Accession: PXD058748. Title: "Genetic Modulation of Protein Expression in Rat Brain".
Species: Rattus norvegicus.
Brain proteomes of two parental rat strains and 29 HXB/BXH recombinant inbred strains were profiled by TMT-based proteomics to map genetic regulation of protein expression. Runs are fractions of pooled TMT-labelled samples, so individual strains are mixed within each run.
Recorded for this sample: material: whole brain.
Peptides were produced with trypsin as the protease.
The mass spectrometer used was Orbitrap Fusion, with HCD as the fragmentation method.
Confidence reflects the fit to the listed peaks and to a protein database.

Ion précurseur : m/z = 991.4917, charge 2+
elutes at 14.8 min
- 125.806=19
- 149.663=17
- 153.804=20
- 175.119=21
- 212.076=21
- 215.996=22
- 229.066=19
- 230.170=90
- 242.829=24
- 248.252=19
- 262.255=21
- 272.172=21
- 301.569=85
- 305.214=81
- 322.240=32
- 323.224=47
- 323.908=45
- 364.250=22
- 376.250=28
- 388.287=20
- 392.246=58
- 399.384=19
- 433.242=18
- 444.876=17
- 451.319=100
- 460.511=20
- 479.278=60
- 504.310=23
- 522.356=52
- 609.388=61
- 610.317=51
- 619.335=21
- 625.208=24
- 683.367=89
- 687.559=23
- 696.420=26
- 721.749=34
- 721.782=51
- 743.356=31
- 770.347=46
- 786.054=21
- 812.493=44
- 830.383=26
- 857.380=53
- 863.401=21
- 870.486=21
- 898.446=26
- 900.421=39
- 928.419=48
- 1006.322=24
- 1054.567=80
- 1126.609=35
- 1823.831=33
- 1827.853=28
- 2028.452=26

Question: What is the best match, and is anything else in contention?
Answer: [+304.2071]-SSMC[+57.0215]SAPSSSSSAK[+304.2071] 99%

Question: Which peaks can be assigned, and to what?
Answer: y1 = 451.319, tag ion = 305.214, y8 = 1054.567, y3 = 609.388, b2 = 479.278, b1 = 392.246, b5 = 857.380, y2 = 522.356, b3 = 610.317, b6 = 928.419, b4 = 770.347, a6 = 900.421, y12-H2O^2 = 743.356, y4 = 696.420, a1 = 364.250, y6 = 870.486